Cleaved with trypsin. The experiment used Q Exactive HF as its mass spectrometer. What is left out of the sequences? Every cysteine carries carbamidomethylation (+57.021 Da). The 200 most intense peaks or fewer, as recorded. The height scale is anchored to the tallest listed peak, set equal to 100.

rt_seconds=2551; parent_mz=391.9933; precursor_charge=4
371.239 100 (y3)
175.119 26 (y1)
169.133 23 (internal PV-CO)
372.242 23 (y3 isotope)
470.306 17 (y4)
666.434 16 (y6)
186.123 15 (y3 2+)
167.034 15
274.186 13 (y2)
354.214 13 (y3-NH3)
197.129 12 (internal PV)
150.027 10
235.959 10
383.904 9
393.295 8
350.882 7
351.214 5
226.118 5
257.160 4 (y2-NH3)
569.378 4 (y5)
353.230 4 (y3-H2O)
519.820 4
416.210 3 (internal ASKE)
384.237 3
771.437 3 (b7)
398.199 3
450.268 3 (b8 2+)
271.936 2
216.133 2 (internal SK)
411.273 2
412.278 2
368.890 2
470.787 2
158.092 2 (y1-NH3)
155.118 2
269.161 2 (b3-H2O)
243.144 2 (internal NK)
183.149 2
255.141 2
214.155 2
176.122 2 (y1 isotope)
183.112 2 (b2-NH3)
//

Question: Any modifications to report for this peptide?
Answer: No, none.

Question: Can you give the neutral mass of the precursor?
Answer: Take the m/z, subtract 1.00728, multiply what remains by 4, and you get 1563.944 Da.

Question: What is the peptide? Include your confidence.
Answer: KASKELNKPVVPVR [near certain]

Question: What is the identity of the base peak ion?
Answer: m/z 371.239 is y3: the last 3 residues (PVR), charge 1+.